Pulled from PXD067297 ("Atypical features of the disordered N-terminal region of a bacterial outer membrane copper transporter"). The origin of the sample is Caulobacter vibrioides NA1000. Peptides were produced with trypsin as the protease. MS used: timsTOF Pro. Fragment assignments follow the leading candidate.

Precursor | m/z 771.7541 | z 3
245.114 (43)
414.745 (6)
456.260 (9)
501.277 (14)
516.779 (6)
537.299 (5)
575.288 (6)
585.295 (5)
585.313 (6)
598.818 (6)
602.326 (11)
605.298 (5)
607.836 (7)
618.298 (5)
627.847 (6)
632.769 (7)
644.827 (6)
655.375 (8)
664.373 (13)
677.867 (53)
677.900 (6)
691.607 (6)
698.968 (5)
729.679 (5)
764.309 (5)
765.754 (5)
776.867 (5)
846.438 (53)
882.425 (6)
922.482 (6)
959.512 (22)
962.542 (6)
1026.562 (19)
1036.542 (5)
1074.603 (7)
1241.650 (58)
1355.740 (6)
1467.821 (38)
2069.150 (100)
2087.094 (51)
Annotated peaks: 245.114: y2 +PE, 846.438: y7, 959.512: y8 +I, 2087.094: y18, 1241.650: b11, 677.867: b12^2 +L, 1467.821: b13 +I, 2069.150: b18, 962.542: b17-NH3^2, 1026.562: b18-NH3^2, 1074.603: b19-H2O^2, 765.754: precursor-H2O^3
Candidate peptides: {"LLTGERPEPTFLITKPFQPE": "high"}
Formula: C108H169N25O31; Monoisotopic mass: 2312.2416 Da; Precursor error: -0.5 ppm; Matched intensity: 71%; Bond coverage: 5 of 19; Protein's organism: Caulobacter vibrioides